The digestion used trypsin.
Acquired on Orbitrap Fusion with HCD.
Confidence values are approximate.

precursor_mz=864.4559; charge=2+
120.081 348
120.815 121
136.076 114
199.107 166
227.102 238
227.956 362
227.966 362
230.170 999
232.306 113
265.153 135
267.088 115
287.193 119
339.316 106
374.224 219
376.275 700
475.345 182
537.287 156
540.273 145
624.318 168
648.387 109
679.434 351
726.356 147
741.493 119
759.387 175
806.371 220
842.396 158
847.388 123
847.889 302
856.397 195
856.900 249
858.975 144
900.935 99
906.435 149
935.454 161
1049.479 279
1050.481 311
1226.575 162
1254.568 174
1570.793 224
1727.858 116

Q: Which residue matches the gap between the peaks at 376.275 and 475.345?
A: Gap of 99.070 observed, consistent with residue mass 99.068 for valine (V).

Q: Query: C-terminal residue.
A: That is lysine (K).

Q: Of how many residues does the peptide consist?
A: Its length is 11 residues.

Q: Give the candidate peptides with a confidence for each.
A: (+229.16)-GSYSYFDGFVK(+229.16)
Est. probability: 0.99

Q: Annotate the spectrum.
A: 376.275 y1 +K(+229.16), 475.345 y2 +V, 679.434 y4 +GF, 287.193 b1 +(+229.16)-G, 374.224 b2 +S, 537.287 b3 +Y, 624.318 b4 +S, 1049.479 b7 +YFD, 120.081 immonium F, 136.076 immonium Y, 230.170 intact tag, 1050.481 b7 isotope

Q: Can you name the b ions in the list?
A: b1, b2, b3, b4 and b7.

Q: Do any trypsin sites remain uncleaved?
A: No missed sites.